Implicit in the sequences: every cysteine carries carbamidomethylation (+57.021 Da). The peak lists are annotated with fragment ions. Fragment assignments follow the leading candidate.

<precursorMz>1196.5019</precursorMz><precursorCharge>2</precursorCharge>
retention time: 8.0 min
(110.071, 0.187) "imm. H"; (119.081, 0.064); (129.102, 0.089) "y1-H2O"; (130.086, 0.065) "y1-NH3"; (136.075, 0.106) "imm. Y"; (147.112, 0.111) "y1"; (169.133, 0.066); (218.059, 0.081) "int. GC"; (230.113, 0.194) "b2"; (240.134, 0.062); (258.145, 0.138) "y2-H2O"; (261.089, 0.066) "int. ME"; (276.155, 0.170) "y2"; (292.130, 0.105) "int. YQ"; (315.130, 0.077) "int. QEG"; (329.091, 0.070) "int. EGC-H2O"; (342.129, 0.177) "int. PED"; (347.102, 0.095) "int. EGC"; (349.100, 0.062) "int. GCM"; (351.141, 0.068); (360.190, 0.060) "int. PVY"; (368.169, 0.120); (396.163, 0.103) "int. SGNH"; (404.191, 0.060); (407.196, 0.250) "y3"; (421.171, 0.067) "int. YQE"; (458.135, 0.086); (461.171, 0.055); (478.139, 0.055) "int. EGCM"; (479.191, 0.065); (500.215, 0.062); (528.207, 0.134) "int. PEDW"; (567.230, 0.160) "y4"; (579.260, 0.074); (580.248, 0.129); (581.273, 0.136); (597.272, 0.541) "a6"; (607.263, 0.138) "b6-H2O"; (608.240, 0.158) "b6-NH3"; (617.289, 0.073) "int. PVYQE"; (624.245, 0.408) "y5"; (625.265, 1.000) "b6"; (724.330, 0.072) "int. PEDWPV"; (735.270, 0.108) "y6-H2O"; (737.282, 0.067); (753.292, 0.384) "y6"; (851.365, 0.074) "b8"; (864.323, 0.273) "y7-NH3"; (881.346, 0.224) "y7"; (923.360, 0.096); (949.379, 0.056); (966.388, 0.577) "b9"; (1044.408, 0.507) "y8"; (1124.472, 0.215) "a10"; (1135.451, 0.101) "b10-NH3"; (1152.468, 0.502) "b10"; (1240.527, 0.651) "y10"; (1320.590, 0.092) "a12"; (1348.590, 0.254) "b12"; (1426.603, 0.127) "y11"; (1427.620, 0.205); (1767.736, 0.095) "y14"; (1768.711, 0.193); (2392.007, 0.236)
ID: TQSGNHPEDWPVYQEGCMEK
Posterior probability: 0.99
Competing matches: n/a
Mods: only the fixed ones
Chemical formula: C101H146N28O36S2
Share of listed intensity explained: 83%
Bonds covered: 13 of 19
Precursor neutral mass: 2390.989 Da
Residues the ladder does not order: T1-Q2, S3-H6, P7-E8, P11-V12

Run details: Conditions of this sample: material: cells. The digest was prepared with trypsin. Instrument | Orbitrap Fusion Lumos.